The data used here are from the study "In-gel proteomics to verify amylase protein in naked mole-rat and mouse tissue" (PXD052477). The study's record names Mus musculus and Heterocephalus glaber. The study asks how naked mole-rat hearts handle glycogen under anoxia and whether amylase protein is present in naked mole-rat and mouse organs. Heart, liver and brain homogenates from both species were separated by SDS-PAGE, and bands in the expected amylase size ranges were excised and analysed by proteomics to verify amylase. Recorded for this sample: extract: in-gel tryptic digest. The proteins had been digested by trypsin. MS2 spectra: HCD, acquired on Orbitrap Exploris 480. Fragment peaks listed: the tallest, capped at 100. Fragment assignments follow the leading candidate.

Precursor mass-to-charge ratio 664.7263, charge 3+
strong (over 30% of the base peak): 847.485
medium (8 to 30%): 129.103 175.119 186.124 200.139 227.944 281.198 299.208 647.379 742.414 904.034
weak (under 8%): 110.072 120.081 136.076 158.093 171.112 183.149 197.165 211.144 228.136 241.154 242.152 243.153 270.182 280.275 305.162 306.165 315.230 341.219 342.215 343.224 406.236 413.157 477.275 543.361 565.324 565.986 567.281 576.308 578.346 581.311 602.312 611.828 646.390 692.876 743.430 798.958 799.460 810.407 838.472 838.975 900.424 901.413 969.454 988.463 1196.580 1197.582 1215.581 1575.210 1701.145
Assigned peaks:
175.119 y1
543.361 y5
578.346 y10^2+
692.876 y12^2+
742.414 y13^2+
798.958 y14^2+
847.485 y15^2+
565.324 y15^3+
904.034 y16^2+
186.124 b2
299.208 b3
158.093 y1-17
342.215 y3-17
838.472 y15-18^2+
838.975 y15-17^2+
281.198 b3-18
171.112 internal-VA
183.149 internal-LP-28
211.144 internal-LP
799.460 y14^2+ isotope
Shortlist:
  GKLPIVNDRDELVAIIAR | highly likely, 90%
PTMs: none | Monoisotopic mass: 1991.1528 Da | Explained intensity: 57% | Precursor neutral mass: 1991.157 Da | Order not shown by the fragments: G1-K2, N7-D8, R9-V13, A14-A17